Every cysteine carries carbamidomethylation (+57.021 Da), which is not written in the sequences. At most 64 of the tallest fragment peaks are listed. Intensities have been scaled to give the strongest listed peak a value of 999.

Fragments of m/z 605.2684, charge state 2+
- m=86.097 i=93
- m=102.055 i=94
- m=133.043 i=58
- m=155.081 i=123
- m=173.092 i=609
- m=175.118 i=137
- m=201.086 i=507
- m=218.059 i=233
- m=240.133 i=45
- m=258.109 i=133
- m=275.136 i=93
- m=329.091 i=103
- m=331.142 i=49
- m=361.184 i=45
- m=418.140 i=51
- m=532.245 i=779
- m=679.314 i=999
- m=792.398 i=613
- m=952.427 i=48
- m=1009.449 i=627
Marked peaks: y1 175.118; y3 361.184; y5 532.245; y6 679.314; y7 792.398; y8 952.427; y9 1009.449; b2 201.086; b3 258.109; b4 418.140; a2 173.092; GC internal 218.059; GCL internal 331.142; immonium L/I 86.097; immonium E 102.055; immonium C(cam) 133.043
Best hit: AEGCLFGNGER (secure, 99%)
Modifications: only the fixed ones
Chemical formula: C49H76N16O18S
Error: -1.8 ppm
Intensity explained: 93%
Bond coverage: 7 of 10
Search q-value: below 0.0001
Residues the ladder does not order: A1-E2, G7-N8, G9-E10

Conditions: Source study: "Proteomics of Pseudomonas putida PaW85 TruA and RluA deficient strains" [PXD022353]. Origin (species): Pseudomonas putida KT2440. Sample conditions: strain: PaW85 (KT2440 isogenic); material: whole cells; genotype: truA deletion; medium: M9 glucose + casamino acids; time: mid-log phase. Enzyme: trypsin. Run on LTQ Orbitrap XL.